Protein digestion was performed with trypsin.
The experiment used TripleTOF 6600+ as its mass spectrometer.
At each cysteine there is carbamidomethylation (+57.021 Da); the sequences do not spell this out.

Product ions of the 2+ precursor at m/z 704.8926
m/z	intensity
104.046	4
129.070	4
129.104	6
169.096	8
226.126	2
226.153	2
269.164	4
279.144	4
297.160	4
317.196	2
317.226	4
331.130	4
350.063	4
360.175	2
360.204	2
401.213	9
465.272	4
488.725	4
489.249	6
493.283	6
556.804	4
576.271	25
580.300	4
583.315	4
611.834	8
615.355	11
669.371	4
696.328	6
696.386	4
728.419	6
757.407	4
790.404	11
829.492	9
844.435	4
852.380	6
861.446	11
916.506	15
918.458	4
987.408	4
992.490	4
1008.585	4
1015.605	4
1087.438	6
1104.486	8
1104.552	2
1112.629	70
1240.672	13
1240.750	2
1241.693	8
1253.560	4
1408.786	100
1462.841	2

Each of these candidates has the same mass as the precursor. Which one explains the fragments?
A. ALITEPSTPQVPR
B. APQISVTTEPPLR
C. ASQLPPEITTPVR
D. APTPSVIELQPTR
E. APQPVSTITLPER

Best fit: E
b and y ions matched in the spectrum: 1 for A, 5 for B, 1 for C, 3 for D and 13 for E.

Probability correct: 99%
Peak assignments: 1408.79 (parent) | 1112.63 (y10) | 916.51 (y8) | 1240.67 (y11) | 615.36 (y5) | 401.21 (y3) | 829.49 (y7) | 169.10 (b2) | 611.83 (y11-H2O++) | 493.28 (b5) | 728.42 (y6) | 269.16 (a3) | 279.14 (b3-H2O) | 297.16 (b3) | 580.30 (b6) | 669.37 (y12++) | 696.39 (parent-NH3++) | 1008.59 (b10)